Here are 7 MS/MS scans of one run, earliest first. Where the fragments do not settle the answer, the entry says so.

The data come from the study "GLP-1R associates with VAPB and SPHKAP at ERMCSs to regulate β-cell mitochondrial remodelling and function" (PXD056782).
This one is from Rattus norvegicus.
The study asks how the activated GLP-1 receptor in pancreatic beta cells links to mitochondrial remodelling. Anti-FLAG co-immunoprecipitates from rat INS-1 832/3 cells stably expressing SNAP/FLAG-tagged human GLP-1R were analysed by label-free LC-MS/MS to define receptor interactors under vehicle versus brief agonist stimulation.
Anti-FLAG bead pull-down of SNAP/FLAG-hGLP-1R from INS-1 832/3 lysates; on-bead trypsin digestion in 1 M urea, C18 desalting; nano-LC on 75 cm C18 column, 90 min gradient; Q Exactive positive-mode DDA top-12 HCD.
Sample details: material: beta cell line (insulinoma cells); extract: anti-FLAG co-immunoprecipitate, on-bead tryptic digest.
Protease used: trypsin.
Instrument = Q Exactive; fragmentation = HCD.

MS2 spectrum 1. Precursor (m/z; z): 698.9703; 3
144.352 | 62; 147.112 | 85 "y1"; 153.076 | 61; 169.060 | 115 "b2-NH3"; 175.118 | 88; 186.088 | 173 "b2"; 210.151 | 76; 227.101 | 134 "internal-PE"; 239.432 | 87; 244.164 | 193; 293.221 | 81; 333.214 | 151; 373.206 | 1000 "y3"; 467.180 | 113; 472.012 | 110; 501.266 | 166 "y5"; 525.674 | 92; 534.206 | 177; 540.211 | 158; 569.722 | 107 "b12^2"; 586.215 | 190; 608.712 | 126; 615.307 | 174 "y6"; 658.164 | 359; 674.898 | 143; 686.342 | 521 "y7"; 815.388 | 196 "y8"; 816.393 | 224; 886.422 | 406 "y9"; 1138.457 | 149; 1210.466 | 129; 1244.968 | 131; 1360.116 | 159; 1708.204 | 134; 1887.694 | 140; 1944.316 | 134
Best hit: GQEAGHEAGGEDAAEANGAPEK - 0.90

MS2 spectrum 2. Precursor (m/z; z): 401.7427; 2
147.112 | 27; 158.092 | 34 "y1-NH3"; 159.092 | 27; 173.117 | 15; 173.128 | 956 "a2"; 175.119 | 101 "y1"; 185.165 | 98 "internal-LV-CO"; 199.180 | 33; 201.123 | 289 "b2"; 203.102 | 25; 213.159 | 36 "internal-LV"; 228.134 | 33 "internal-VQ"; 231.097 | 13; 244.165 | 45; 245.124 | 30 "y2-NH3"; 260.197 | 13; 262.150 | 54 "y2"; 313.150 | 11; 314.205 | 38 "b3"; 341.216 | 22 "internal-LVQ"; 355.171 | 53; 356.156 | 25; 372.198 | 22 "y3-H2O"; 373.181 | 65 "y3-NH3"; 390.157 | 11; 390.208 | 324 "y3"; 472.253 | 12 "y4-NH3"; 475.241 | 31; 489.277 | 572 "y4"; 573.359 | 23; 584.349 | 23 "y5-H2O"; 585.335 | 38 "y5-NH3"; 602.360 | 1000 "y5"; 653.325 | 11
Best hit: SLLVQSR - 0.99

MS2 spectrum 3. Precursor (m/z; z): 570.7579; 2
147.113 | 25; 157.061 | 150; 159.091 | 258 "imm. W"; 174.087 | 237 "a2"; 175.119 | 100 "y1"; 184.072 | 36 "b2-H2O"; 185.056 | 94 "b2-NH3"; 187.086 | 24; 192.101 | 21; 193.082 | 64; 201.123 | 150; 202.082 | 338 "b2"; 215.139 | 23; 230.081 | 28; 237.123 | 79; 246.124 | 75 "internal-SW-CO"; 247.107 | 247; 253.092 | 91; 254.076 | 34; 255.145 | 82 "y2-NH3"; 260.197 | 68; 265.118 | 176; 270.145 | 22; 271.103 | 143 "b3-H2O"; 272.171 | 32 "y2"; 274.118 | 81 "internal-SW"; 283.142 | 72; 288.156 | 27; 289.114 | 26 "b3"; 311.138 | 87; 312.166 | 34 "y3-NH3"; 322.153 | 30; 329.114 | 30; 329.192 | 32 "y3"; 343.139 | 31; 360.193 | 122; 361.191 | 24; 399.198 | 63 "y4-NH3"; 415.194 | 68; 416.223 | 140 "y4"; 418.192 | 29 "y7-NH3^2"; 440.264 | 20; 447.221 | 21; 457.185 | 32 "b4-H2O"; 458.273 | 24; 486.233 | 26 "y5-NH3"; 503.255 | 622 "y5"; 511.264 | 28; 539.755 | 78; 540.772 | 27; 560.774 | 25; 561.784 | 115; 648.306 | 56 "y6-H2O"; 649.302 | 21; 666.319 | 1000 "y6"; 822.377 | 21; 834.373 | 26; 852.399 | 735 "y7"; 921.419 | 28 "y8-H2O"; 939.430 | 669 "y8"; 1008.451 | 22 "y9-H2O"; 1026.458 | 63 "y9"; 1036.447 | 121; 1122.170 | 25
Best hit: NSSWYSSGPR - 0.99

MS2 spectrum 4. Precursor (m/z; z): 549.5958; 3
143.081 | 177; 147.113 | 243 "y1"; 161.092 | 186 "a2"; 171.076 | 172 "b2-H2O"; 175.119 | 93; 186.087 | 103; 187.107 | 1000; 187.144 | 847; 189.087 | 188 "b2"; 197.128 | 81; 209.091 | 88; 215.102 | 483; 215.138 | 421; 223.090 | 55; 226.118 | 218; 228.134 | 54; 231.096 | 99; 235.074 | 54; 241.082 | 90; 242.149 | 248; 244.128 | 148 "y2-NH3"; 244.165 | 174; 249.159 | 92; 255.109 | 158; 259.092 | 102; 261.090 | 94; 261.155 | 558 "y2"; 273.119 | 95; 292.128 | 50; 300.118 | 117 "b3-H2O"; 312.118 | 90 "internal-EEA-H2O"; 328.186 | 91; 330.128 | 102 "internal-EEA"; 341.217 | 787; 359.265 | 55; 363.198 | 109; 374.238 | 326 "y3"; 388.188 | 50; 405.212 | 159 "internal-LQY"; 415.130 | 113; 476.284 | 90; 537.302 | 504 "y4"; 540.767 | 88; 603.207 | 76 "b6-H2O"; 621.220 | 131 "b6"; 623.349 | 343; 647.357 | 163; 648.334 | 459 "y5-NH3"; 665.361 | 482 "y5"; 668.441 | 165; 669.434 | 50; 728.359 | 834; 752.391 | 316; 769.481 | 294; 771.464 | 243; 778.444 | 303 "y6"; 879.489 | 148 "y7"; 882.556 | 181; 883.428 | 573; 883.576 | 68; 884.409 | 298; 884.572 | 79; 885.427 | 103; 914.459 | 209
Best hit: STEEACFTLQYLNK - 0.99

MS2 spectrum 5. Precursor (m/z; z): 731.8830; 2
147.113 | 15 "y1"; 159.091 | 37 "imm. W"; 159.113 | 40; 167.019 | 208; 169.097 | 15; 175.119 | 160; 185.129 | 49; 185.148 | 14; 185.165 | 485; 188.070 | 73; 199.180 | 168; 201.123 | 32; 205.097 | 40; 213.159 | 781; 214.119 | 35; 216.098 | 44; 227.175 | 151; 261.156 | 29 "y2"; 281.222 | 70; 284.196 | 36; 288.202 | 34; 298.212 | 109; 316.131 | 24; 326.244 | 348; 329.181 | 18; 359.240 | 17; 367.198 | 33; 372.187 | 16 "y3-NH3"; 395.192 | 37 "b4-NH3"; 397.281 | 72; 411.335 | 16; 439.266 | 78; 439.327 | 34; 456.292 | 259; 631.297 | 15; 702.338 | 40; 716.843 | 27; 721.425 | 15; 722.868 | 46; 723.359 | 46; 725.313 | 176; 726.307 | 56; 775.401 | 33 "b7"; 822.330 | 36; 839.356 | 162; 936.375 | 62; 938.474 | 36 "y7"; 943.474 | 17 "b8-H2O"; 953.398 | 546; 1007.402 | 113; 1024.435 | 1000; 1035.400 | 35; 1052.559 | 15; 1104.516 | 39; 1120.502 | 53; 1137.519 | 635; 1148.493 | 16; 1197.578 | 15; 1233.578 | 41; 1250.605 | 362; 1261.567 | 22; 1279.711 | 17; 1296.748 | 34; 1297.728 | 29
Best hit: QPSVLYSWIQNK - 0.45

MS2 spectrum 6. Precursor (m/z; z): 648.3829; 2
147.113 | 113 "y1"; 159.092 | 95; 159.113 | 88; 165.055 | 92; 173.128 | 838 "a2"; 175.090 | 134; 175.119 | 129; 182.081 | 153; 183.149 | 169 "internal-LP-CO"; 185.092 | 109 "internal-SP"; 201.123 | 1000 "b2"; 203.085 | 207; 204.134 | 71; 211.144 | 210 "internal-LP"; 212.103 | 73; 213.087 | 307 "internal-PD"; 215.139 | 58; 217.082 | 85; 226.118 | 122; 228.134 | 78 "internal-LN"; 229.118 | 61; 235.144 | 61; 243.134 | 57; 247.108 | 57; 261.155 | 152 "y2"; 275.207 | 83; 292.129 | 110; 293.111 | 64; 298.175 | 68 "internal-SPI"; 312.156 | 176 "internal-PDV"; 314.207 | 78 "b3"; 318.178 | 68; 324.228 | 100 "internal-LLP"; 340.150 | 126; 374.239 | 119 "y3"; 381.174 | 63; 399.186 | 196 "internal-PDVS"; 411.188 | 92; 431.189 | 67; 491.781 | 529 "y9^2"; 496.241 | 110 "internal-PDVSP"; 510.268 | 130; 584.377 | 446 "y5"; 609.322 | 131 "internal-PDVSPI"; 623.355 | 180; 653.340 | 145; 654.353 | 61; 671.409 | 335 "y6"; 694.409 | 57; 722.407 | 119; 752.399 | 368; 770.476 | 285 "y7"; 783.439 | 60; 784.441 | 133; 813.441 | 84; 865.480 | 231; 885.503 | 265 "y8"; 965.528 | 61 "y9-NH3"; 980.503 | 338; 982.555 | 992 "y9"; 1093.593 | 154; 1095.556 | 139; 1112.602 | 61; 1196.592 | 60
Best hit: SLLPDVSPILNK - 0.99

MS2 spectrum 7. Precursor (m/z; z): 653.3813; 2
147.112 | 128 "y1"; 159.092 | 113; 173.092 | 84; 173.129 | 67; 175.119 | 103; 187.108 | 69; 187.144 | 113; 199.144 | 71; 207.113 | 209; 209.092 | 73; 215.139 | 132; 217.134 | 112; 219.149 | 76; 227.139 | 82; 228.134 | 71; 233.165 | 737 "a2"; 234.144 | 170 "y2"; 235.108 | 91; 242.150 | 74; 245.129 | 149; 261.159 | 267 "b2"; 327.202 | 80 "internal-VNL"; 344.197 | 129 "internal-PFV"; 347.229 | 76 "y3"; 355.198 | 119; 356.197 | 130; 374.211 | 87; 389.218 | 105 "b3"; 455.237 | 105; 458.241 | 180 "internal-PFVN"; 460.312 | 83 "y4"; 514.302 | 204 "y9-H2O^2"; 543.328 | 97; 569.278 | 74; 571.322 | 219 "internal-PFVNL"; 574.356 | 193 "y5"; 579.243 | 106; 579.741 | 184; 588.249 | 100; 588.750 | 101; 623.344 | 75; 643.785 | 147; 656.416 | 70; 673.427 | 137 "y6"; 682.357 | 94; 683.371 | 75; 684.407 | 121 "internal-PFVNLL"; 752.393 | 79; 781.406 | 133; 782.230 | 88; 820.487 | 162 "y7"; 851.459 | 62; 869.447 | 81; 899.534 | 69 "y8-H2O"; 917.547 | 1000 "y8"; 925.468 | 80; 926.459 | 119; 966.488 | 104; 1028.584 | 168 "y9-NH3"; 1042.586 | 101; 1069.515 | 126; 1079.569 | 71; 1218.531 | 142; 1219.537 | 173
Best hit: FLQPFVNLLSK - 0.99